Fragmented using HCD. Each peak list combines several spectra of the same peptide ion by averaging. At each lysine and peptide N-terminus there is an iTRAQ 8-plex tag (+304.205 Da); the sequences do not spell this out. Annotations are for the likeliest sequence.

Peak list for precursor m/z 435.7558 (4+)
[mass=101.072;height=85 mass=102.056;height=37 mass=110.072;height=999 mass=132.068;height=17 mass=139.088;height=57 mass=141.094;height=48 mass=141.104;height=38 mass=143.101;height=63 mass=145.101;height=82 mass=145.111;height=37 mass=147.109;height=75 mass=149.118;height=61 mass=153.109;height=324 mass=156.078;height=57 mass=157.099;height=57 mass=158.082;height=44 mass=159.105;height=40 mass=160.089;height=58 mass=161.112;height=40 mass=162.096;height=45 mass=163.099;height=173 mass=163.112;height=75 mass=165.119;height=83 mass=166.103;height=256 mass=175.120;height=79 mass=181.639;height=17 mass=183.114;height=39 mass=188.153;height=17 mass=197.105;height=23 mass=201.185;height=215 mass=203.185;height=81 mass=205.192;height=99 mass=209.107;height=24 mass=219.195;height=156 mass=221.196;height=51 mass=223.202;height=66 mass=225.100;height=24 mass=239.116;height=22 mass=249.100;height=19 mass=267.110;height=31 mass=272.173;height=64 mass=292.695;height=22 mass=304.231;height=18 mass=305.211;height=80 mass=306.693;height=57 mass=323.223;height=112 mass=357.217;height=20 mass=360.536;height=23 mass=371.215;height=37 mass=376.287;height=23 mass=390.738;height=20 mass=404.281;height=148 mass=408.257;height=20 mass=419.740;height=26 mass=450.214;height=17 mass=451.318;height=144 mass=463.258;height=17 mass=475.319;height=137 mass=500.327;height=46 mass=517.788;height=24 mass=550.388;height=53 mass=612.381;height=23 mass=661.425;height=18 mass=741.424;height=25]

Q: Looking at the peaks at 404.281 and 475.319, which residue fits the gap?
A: The interval measures 71.038 and matches alanine (A), residue mass 71.037.

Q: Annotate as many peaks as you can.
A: y1 +K 451.318 | y2 +V 550.388 | y4²⁺ +HQ 408.257 | b1 +V 404.281 | b2 +A 475.319 | b3 +H 612.381 | b3²⁺ 306.693 | b4 +E 741.424 | b4²⁺ 371.215 | b5²⁺ +P 419.740 | b6²⁺ +S 463.258 | y3-NH3 661.425 | a1 376.287 | int(PSHQ) 450.214 | immonium Q 101.072 | immonium E 102.056 | immonium H 110.072 | tag ion 305.211

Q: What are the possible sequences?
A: VAHEPSHQVK (confident, 99%)

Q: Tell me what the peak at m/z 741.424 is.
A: The identity of the m/z 741.424 peak is b4: the first 4 residues (VAHE), charge 1+.